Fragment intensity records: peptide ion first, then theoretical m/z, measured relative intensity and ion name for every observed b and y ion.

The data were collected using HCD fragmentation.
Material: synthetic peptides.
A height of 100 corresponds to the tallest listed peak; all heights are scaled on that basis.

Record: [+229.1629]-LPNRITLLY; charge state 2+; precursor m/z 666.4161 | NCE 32
	182.081 | 5 y1
	295.165 | 8 y2
	343.254 | 47 b1
	355.729 | 8 b4 2+
	412.271 | 2 b5 2+
	462.795 | 7 b6 2+
	519.337 | 26 b7 2+
	554.350 | 2 b3
	575.879 | 69 b8 2+
	710.451 | 1 b4
	823.535 | 1 b5
	892.525 | 2 y7
	924.583 | 3 b6
	989.578 | 100 y8
	1037.667 | 8 b7
	1150.751 | 3 b8

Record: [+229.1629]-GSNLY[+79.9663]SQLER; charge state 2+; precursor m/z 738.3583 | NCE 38
	175.119 | 100 y1
	287.192 | 19 b1
	304.162 | 19 y2
	374.224 | 15 b2
	417.246 | 13 y3
	488.267 | 26 b3
	545.304 | 5 y4
	601.351 | 42 b4
	632.336 | 9 y5
	844.380 | 19 b5
	875.366 | 5 y6
	931.412 | 7 b6
	988.450 | 5 y7
	1059.471 | 17 b7
	1102.493 | 4 y8
	1172.555 | 6 b8
	1189.525 | 5 y9
	1301.598 | 16 b9

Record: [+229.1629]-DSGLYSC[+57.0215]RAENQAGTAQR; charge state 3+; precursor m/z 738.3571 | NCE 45
	175.119 | 100 y1
	303.178 | 15 y2
	345.197 | 47 b1
	374.215 | 14 y3
	432.229 | 17 b2
	475.262 | 6 y4
	489.251 | 78 b3
	532.284 | 22 y5
	584.785 | 12 b8 2+
	602.335 | 96 b4
	603.321 | 40 y6
	620.303 | 4 b9 2+
	681.321 | 4 y12 2+
	684.824 | 15 b10 2+
	724.837 | 4 y13 2+
	731.379 | 12 y7
	741.846 | 23 b11 2+
	765.398 | 40 b5
	805.875 | 11 b12 2+
	806.368 | 8 y14 2+
	841.394 | 7 b13 2+
	845.422 | 22 y8
	852.430 | 17 b6
	869.904 | 6 b14 2+
	934.937 | 14 y17 2+
	974.465 | 11 y9
	1012.461 | 9 b7
	1045.502 | 13 y10

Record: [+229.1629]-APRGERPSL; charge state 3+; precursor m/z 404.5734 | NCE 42
	132.102 | 10 y1
	219.134 | 6 y2
	277.684 | 17 b3 2+
	301.207 | 100 b1
	306.195 | 4 b4 2+
	316.187 | 14 y3
	370.716 | 31 b5 2+
	448.767 | 2 b6 2+
	456.257 | 8 y8 2+
	497.293 | 1 b7 2+
	601.330 | 3 y5
	658.352 | 11 y6
	740.425 | 4 b5

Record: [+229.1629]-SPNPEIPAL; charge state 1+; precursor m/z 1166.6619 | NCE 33
	300.192 | 10 y3
	317.202 | 25 b1
	413.276 | 2 y4
	528.298 | 32 b3
	625.351 | 3 b4
	639.371 | 2 y6
	753.414 | 2 y7
	754.393 | 100 b5
	850.467 | 3 y8
	867.477 | 58 b6
	964.530 | 2 b7
	1035.567 | 3 b8

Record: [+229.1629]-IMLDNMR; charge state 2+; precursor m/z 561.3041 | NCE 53
	175.119 | 100 y1
	306.159 | 17 y2
	343.254 | 85 b1
	420.202 | 47 y3
	474.295 | 50 b2
	535.229 | 3 y4
	587.379 | 11 b3
	648.313 | 2 y5
	702.406 | 25 b4
	779.354 | 3 y6
	816.449 | 2 b5

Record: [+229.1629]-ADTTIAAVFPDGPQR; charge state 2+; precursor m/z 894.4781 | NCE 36
	175.119 | 8 y1
	301.207 | 5 b1
	400.230 | 2 y3
	416.234 | 21 b2
	457.252 | 100 y4
	517.282 | 6 b3
	618.330 | 15 b4
	669.331 | 5 y6
	731.414 | 12 b5
	802.451 | 17 b6
	816.400 | 4 y7
	873.488 | 20 b7
	915.468 | 2 y8
	972.556 | 12 b8
	986.505 | 3 y9
	1057.542 | 6 y10
	1119.625 | 5 b9
	1170.627 | 2 y11
	1271.674 | 2 y12
	1331.704 | 3 b11
	1372.722 | 3 y13

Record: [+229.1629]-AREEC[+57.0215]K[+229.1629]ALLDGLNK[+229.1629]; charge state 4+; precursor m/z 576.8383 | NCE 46
	229.158 | 12 b2 2+
	293.679 | 4 b3 2+
	301.207 | 11 b1
	358.200 | 12 b4 2+
	376.276 | 75 y1
	411.566 | 11 b6 3+
	435.245 | 18 b7 3+
	438.216 | 6 b5 2+
	457.308 | 6 b2
	472.939 | 16 b8 3+
	490.319 | 100 y2
	510.634 | 7 b9 3+
	548.976 | 35 b10 3+
	567.983 | 8 b11 3+
	586.351 | 7 b3
	603.403 | 9 y3
	616.845 | 32 b6 2+
	652.363 | 32 b7 2+
	660.424 | 47 y4
	708.905 | 19 b8 2+
	715.394 | 10 b4
	765.447 | 8 b9 2+
	775.451 | 24 y5
	822.961 | 26 b10 2+
	851.472 | 9 b11 2+
	875.424 | 19 b5
	888.535 | 8 y6
	1001.619 | 2 y7
	1232.682 | 4 b6
	1416.803 | 2 b8

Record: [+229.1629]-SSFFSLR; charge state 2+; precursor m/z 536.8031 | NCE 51
	175.119 | 100 y1
	288.203 | 9 y2
	317.202 | 25 b1
	375.235 | 7 y3
	404.234 | 68 b2
	522.303 | 8 y4
	551.303 | 59 b3
	669.372 | 4 y5
	698.371 | 13 b4
	756.404 | 2 y6
	785.403 | 3 b5

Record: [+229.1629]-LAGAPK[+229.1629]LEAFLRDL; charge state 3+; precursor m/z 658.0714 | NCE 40
	343.254 | 86 b1
	403.230 | 14 y3
	414.291 | 52 b2
	471.313 | 48 b3
	498.834 | 59 b6 2+
	542.350 | 62 b4
	555.376 | 28 b7 2+
	619.897 | 76 b8 2+
	655.416 | 100 b9 2+
	663.382 | 17 y5
	715.932 | 59 y10 2+
	728.950 | 52 b10 2+
	734.420 | 41 y6
	751.451 | 14 y11 2+
	779.961 | 34 y12 2+
	785.492 | 24 b11 2+
	815.480 | 66 y13 2+
	863.462 | 21 y7
	976.546 | 21 y8
	1430.857 | 21 y10

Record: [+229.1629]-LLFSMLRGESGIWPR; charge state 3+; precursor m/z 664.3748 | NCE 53
	175.119 | 58 y1
	272.172 | 49 y2
	343.254 | 100 b1
	451.230 | 2 y8 2+
	456.338 | 74 b2
	458.251 | 9 y3
	545.836 | 2 b7 2+
	571.335 | 3 y4
	603.407 | 37 b3
	628.357 | 5 y5
	638.868 | 1 b9 2+
	651.343 | 1 y11 2+
	682.384 | 2 b10 2+
	690.439 | 33 b4
	710.895 | 3 b11 2+
	715.389 | 10 y6
	821.479 | 7 b5
	844.431 | 2 y7
	901.453 | 8 y8
	934.563 | 3 b6
	1276.729 | 1 b9

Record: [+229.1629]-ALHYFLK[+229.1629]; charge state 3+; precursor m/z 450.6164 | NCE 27
	276.179 | 98 b3 2+
	301.207 | 4 b1
	318.718 | 3 y3 2+
	357.710 | 81 b4 2+
	376.276 | 56 y1
	400.249 | 5 y4 2+
	414.291 | 40 b2
	431.245 | 35 b5 2+
	468.779 | 2 y5 2+
	487.787 | 6 b6 2+
	489.360 | 100 y2
	551.350 | 89 b3
	636.428 | 72 y3
	714.414 | 5 b4
	799.492 | 14 y4
	861.482 | 1 b5

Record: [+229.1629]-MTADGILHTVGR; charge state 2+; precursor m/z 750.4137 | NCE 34
	175.119 | 25 y1
	232.140 | 8 y2
	331.209 | 7 y3
	361.211 | 45 b1
	432.257 | 13 y4
	462.258 | 23 b2
	533.295 | 8 b3
	534.789 | 17 b8 2+
	569.315 | 14 y5
	585.313 | 28 b9 2+
	648.322 | 86 b4
	663.358 | 9 b11 2+
	682.399 | 12 y6
	705.344 | 12 b5
	818.428 | 30 b6
	852.505 | 100 y8
	931.512 | 36 b7
	967.532 | 10 y9
	1038.569 | 12 y10
	1068.571 | 9 b8
	1139.617 | 25 y11
	1325.708 | 12 b11